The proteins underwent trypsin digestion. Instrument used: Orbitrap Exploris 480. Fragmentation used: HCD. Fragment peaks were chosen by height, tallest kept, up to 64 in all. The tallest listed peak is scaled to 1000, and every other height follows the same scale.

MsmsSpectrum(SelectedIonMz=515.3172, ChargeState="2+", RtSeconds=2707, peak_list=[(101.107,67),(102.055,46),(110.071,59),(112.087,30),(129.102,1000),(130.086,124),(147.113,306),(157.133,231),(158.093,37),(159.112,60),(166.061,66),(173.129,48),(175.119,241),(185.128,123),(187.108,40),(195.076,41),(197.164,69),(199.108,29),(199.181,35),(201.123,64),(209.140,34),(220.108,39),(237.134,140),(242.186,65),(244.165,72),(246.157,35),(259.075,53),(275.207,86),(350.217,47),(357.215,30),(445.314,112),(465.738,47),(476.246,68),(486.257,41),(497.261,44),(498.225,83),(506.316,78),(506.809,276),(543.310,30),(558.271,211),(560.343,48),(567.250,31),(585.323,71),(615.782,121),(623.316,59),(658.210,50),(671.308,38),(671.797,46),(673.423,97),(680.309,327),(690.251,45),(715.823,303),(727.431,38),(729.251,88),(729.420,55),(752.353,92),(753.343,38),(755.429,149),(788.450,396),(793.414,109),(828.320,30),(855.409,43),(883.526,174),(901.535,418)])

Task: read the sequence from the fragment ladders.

The precursor's neutral mass is 1028.620 Da, given m/z 515.3172 and charge 2+.

y series, read from the C-terminus, beginning at water plus a proton (19.018):
y1 147.113: +128.095 = K
y2 275.207: +128.094 = K
y4 445.314: +170.107 = a mass that would fit A + V, or G + L/I
y5 560.343: +115.029 = D
y6 673.423: +113.080 = L/I
y7 788.450: +115.027 = D
y8 901.535: +113.085 = L/I
End of the y ladder to MH+: 128.09 = K

The b ladder begins at 1.007 (a proton) and is read from the N-terminus:
b2 242.186: +241.179 = a mass that would fit K + L/I
b3 357.215: +115.029 = D
b5 585.323: +228.108 = a mass that would fit D + L/I, or E + V, or M + P
b7 755.429: +170.106 = a mass that would fit A + V, or G + L/I
b8 883.526: +128.097 = K
Delta mass, final b ion to full peptide (MH+ minus water): 128.09 = K

Reading, N- to C-terminus: KLDLD<gap 170.106>KK (unresolved stretches are given as masses). Each L may be isoleucine.

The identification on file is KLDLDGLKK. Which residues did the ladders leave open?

GL weighs 170.106, for the gap of 170.106.
The whole peptide comes to 1028.623 Da, against 1028.620 measured.

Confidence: 90%
Alternative assignments: KIDLDGLKK [10%]
Fragment matches for the leading candidate: 101.107 is a_1; 129.102 is y_1-18; 130.086 is y_1-17; 147.113 is y_1; 242.186 is b_2; 275.207 is y_2; 357.215 is b_3; 445.314 is y_4; 506.316 is p-18^2; 506.809 is p-17^2; 543.310 is y_5-17; 560.343 is y_5; 585.323 is b_5; 673.423 is y_6; 727.431 is a_7; 755.429 is b_7; 788.450 is y_7; 883.526 is b_8; 901.535 is y_8